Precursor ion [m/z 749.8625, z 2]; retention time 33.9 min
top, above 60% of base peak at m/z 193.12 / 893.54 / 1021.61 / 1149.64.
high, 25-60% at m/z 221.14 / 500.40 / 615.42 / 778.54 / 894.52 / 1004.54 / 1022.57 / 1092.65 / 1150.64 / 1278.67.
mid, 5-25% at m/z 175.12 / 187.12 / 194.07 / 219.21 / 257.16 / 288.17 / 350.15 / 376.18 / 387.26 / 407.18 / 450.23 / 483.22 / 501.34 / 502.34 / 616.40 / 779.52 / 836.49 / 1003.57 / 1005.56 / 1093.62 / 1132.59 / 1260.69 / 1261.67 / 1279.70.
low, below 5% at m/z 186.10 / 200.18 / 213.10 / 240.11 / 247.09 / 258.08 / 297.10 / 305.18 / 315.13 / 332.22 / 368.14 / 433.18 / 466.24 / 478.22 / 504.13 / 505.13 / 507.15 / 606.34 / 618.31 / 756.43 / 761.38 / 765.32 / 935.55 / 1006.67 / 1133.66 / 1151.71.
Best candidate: GYEGAQDYDLVLR (0.99)
Modifications: none
Monoisotopic mass: 1497.7100 Da
Cleavages seen: 11 of 12
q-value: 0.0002
Measured neutral mass: 1497.710 Da
Matched peaks: y1+ 175.12, y2+ 288.17, y3+ 387.26, y4+ 500.40, y5+ 615.42, y6+ 778.54, y7+ 893.54, y8+ 1021.61, y9+ 1092.65, y10+ 1149.64, y11+ 1278.67, b2+ 221.14, b3+ 350.15, b4+ 407.18, b5+ 478.22, b6+ 606.34, y6-NH3+ 761.38, y8-H2O+ 1003.57, y8-NH3+ 1004.54, y8-H2O++ 502.34, y10-NH3+ 1132.59, y11-H2O+ 1260.69, y11-NH3+ 1261.67, b3-H2O+ 332.22, a2+ 193.12, a5+ 450.23, y4+ 13C 501.34, y5+ 13C 616.40, y6+ 13C 779.52, y7+ 13C 894.52, y8-NH3+ 13C 1005.56, y8+ 13C 1022.57, y9+ 13C 1093.62, y10-NH3+ 13C 1133.66, y10+ 13C 1150.64, y11+ 13C 1279.70

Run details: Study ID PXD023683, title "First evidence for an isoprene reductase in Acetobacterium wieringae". Sample details: organism: enrichment culture (Acetobacterium wieringae and Comamonas sp.); material: cells; medium: H2/bicarbonate minimal medium; treatment: no isoprene; time: 10 days. Proteolysis: trypsin. Instrument used: Orbitrap Fusion Lumos. Fragmentation used: HCD. Low-resolution MS/MS; allow 0.5 m/z on fragment masses.